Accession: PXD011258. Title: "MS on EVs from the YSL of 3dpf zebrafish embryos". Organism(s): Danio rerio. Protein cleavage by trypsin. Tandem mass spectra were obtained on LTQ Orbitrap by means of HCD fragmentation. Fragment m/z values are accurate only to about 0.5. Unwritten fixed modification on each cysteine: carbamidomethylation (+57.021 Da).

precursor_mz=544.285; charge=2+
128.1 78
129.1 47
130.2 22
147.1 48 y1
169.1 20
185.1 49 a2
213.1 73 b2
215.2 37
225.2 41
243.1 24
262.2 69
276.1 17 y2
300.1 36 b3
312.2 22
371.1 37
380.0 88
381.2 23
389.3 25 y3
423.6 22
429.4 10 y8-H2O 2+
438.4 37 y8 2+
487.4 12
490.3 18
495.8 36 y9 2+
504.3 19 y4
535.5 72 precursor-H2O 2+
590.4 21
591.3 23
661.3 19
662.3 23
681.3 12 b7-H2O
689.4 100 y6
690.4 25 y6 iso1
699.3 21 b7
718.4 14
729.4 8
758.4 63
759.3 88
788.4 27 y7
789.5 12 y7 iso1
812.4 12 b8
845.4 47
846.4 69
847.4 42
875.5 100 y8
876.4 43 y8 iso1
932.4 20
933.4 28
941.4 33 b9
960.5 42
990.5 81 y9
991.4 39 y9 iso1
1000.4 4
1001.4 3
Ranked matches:
  PDSVGKDIEK, 99%
Calculated monoisotopic mass: 1086.5557 Da
Matched intensity: 46%
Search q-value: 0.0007
From protein: Small ribosomal subunit protein eS1 (rps3a, Q6PBY1)
Protein positions: 190-199
Cleavage: one end was not made by the enzyme